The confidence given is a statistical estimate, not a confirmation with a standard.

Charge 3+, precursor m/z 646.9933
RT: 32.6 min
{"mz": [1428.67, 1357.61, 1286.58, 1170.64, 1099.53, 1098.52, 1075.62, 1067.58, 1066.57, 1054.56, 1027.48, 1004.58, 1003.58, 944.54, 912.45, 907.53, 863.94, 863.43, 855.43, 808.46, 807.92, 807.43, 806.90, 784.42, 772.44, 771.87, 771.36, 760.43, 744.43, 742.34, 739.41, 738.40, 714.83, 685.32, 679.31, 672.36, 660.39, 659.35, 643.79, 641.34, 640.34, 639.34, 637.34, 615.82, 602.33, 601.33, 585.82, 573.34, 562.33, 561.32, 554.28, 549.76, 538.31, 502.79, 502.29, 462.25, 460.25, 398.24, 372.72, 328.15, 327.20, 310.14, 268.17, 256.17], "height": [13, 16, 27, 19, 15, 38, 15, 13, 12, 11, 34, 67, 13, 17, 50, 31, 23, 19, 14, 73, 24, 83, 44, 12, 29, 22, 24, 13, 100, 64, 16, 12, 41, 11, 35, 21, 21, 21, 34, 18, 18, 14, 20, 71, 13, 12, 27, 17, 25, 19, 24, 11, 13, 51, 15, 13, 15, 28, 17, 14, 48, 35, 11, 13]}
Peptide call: NVIAIAAGMADGLGMGHNAR - 0.99
Formula: C80H135N27O25S2
Calculated mass: 1937.9564 Da
Error: +0.9 ppm
Matched intensity: 34%
Protein: Glycerol-3-phosphate dehydrogenase [NAD(P)+] (gpsA, Q1DCL2)
Species: Myxococcus xanthus
Observed mass: 1937.958 Da
Order not shown by the fragments: N1-V2, G8-M9, G16-R20
Fragment ions: y7 (742.34), y9 (912.45), b3 (327.20), y17^2 (806.90), y15^2 (714.83), y11 (1098.52), y14^2 (679.31), y10 (1027.48), y13^2 (643.79), b4 (398.24), y13 (1286.58), y5 (554.28), y18^2+i (863.94), y18^2 (863.43), y14 (1357.61), y8 (855.43), int(AIA) (256.17), y15 (1428.67), y6 (685.32), y11^2 (549.76)
Probable second peptide in the scan: TDAPVFVVMGVR [z=2] - y4 (462.25), y5 (561.32), y6 (660.39), y9 (1003.58)

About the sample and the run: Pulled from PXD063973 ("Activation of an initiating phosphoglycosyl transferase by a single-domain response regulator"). Taxon: Myxococcus xanthus DK 1622. Recorded for this sample: strain: DK1622 background; material: cells. The protease used was trypsin. Run on Orbitrap Exploris 480, fragmented with HCD.